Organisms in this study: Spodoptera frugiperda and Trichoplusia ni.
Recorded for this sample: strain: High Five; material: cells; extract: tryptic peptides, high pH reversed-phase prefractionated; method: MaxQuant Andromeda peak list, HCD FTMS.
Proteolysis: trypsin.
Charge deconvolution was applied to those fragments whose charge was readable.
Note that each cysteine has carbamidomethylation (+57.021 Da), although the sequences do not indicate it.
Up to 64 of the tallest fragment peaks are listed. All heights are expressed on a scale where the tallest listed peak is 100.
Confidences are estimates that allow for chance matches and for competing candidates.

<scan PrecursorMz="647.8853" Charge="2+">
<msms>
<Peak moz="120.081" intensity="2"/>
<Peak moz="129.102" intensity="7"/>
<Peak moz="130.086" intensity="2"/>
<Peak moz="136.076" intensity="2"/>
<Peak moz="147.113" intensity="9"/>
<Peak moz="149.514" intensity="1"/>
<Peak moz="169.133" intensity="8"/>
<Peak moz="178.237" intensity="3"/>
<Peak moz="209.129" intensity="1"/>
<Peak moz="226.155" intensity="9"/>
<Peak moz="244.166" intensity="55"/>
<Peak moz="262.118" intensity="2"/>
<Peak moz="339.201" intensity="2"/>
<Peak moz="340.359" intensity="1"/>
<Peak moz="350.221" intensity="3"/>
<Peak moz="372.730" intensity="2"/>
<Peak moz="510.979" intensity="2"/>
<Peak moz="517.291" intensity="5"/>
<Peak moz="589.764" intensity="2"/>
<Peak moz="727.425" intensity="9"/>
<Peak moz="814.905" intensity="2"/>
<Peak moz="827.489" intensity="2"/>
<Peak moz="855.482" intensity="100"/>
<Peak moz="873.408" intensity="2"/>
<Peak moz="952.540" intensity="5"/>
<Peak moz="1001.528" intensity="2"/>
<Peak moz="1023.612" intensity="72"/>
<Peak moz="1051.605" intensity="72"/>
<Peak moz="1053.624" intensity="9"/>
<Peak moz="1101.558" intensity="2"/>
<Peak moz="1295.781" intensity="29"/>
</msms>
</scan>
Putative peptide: FNVRPIQPVPK
Confidence: 99%
Modified residues: none | Calculated mass: 1293.7557 Da | Precursor error: +0.2 ppm | Backbone bonds with an ion: 7 of 10 | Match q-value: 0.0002 | Neutral mass: 1293.756 Da | Stretches of unproven order: F1-N2, V3-R4, P5-I6
What each peak is: immonium F 120.081; y1-18 129.102; y1-17 130.086; y1 147.113; y2-18 226.155; y2 244.166; b2 262.118; internal-PIQ 339.201; b4 517.291; b6 727.425; a7 827.489; b7 855.482; b8 952.540; a9 1023.612; b9 1051.605